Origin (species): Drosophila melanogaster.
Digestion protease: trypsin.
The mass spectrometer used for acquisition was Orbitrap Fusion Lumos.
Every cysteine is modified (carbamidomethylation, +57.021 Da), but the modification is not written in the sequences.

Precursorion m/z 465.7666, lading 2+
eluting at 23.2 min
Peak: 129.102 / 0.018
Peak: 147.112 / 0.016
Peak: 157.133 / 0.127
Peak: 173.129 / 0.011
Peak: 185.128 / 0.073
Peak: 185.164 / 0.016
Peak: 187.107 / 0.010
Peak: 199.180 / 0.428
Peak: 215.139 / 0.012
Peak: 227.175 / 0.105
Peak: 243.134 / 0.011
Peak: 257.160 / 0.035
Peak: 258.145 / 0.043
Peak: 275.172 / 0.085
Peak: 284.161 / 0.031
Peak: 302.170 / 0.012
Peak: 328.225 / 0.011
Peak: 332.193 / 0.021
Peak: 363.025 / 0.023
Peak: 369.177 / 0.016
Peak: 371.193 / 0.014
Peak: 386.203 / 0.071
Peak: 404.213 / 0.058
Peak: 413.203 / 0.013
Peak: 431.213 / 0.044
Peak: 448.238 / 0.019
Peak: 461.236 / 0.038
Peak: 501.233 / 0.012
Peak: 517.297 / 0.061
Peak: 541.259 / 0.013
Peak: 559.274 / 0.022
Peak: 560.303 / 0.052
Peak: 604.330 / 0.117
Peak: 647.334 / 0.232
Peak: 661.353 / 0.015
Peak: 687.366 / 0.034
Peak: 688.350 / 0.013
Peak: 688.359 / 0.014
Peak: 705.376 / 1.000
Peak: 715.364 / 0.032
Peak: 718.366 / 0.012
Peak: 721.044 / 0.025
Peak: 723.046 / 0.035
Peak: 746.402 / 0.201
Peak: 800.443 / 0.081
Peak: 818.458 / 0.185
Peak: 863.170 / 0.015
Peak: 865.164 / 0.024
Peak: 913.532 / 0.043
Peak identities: [(147.11, "y1"), (332.19, "y3"), (461.24, "y4"), (560.30, "y5"), (647.33, "y6"), (746.40, "y7"), (185.13, "b2"), (129.10, "y1-H2O"), (157.13, "a2")]
Candidate peptides:
* ALVSVENAK (high, 99%)
Elemental formula: C40H71N11O14
Calculated mass: 929.5182 Da
Mass error: +0.5 ppm
Backbone bonds with an ion: 6 of 8
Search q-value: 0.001
From protein: LD07988p (Dmel\CG8578, Q9VXN3)
Position in protein: 228-236
Species: Drosophila melanogaster
Probably mixed in: IITSIEQK, 2+, precursor 466.28. Ions: b2 227.18, y2 275.17, b3 328.23, y3 404.21, y4 517.30, y5 604.33, y6 705.38, y7 818.46